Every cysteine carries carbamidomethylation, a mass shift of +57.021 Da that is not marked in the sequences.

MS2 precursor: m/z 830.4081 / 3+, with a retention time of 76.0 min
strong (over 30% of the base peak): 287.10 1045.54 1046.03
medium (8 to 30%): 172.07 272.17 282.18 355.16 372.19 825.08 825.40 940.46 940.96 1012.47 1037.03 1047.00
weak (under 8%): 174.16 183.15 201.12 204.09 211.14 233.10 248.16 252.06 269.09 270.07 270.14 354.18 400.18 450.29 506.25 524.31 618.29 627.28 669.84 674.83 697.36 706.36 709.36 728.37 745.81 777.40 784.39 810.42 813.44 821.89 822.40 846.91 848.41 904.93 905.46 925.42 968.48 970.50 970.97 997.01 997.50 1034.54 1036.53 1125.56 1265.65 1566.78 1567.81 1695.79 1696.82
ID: GNDIPLALESTNTEKEASLEETK
Probability correct: 99%
Calculated monoisotopic mass: 2488.2181 Da; Bond coverage: 13 of 22; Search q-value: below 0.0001; Precursor neutral mass: 2488.202 Da; Order not fixed by the main ion series: G1-N2, S10-E14, K15-E16, S18-L19, T22-K23
Assigned peaks: b3 287.10, y19 2+ 1045.54, y17 2+ 13C 940.96, b2 172.07, internal PLA 282.18, y19-NH3 2+ 1037.03, y17 2+ 940.46, y16 2+ 904.93, b3-H2O 269.09, b3-NH3 270.07, b9-H2O 905.46, y2 248.16, y4 506.25, b4 400.18, y14 1566.78, y19-H2O 2+ 1036.53, y18 2+ 997.01, internal PLALE 524.31, y9 1034.54, y15 2+ 848.41, y6 706.36, y15 1695.79, y7 777.40

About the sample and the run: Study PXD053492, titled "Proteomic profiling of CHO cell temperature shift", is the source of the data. Source organism: Cricetulus griseus. Conditions of this sample: strain: CHO-K1 (monoclonal antibody producing); material: cells; medium: SFM-II; treatment: temperature shift to 31 °C. Peptides were generated by digestion with trypsin. Acquisition: HCD on Orbitrap Eclipse.